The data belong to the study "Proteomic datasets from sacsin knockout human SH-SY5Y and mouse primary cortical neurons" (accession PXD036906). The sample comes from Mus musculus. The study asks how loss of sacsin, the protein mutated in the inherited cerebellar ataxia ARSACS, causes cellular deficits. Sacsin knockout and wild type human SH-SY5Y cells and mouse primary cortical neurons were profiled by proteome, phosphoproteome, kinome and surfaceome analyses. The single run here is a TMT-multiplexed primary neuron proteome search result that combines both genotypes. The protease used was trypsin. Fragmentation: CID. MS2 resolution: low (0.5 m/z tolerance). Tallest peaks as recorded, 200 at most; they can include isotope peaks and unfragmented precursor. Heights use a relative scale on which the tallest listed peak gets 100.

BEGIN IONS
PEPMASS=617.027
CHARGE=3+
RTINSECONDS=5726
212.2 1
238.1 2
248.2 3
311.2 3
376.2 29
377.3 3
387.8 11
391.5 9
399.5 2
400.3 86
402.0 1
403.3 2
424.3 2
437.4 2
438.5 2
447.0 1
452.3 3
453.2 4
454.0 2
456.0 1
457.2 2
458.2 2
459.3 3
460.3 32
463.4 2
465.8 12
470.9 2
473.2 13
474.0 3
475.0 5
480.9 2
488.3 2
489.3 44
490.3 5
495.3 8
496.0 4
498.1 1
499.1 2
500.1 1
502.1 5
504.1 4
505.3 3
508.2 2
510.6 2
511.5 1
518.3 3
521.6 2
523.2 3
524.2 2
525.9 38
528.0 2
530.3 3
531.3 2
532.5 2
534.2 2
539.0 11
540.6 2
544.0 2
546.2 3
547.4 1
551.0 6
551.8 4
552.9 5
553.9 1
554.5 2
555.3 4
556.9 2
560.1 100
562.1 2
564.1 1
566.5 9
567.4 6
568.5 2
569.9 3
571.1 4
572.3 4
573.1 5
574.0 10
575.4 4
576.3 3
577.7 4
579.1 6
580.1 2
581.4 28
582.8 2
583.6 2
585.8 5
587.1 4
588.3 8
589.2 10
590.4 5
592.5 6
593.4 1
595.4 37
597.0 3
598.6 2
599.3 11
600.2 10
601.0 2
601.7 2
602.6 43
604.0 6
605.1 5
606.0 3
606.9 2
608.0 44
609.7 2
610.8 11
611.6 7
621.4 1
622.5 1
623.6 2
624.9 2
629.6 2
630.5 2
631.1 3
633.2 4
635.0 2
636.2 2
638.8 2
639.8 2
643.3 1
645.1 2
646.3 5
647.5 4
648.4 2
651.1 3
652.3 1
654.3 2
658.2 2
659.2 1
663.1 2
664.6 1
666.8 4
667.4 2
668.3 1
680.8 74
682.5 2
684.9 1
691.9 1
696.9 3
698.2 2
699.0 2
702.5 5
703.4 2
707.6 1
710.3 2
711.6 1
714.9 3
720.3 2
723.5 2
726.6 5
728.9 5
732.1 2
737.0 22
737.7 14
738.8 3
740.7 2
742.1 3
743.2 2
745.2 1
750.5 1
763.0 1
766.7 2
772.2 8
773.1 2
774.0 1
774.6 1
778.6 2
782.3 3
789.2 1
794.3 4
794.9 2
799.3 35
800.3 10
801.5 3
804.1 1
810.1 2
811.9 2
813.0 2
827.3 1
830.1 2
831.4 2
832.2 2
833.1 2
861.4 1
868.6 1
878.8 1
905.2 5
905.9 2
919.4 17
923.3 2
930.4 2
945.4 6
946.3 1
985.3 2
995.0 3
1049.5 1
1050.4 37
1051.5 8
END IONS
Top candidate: [TMT6plex]-DNSLLFMPNVLK[TMT6plex], 0.99
Mods: a TMT 6/10/11-plex tag on the N-terminus and a TMT 6/10/11-plex tag on K12
Calculated mass: 1848.0585 Da
Share of listed intensity explained: 37%
Bonds covered: 7 of 11
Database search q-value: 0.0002
Protein: FERM and PDZ domain-containing protein 4 (Frmpd4, A2AFR3)
Observed mass: 1848.059 Da
Peak labels: y1 = 376.2, y2 = 489.3, y3 = 588.3, y4 = 702.5, y5 = 799.3, y5 2+ = 400.3, y6 2+ = 465.8, b3 = 546.2, b6 = 919.4, b6 2+ = 460.3, b7 = 1050.4, b7 2+ = 525.9, b8 2+ = 574.0, b10 2+ = 680.8, b11 2+ = 737.7, y1 M+1 = 377.3, y2 M+1 = 490.3, b3 M+1 = 547.4, y4 M+1 = 703.4, y5 M+1 = 800.3, b7 M+1 = 1051.5